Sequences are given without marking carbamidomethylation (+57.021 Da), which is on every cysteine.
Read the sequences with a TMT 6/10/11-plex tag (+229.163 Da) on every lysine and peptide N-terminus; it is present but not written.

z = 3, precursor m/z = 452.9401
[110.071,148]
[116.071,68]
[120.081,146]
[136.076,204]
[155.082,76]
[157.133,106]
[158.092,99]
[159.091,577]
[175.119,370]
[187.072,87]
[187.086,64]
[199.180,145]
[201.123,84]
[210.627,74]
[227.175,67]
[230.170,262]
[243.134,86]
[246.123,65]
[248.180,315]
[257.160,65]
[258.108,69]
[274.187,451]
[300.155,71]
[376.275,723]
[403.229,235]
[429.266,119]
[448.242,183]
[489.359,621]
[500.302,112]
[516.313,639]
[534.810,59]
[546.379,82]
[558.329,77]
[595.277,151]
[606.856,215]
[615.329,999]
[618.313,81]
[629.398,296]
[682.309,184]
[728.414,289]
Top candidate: AAGADIIIEVR
P(correct): 99%
Chemical formula: C57[13C]4H106N15[15N]O18; Theoretical neutral mass: 1355.7976 Da; Share of listed intensity explained: 50%; Backbone bonds with an ion: 8 of 10; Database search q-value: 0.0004; Source protein: Large ribosomal subunit protein bL9 (rplI, A0ABX6NK14); Observed mass: 1355.798 Da
Fragment annotation:
[110.071,148] ?
[116.071,68] ?
[120.081,146] ?
[136.076,204] ?
[155.082,76] ?
[157.133,106] ?
[158.092,99] y1-17
[159.091,577] ?
[175.119,370] y1
[187.072,87] internal AD
[187.086,64] ?
[199.180,145] internal II-28
[201.123,84] ?
[210.627,74] ?
[227.175,67] internal II
[230.170,262] whole tag
[243.134,86] internal IE
[246.123,65] ?
[248.180,315] ?
[257.160,65] y2-17
[258.108,69] ?
[274.187,451] y2
[300.155,71] internal ADI
[376.275,723] ?
[403.229,235] y3
[429.266,119] b3
[448.242,183] ?
[489.359,621] ?
[500.302,112] b4
[516.313,639] y4
[534.810,59] ?
[546.379,82] ?
[558.329,77] ?
[595.277,151] ?
[606.856,215] ?
[615.329,999] b5
[618.313,81] ?
[629.398,296] y5
[682.309,184] ?
[728.414,289] b6

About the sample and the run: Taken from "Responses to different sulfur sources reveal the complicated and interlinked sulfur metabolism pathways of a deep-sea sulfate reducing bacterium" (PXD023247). Taxonomy: Oceanidesulfovibrio marinus. Sample conditions: run type: fraction series; strain: CS1; material: cells. Protease: trypsin. Acquisition details: instrument Q Exactive Plus, fragmentation HCD.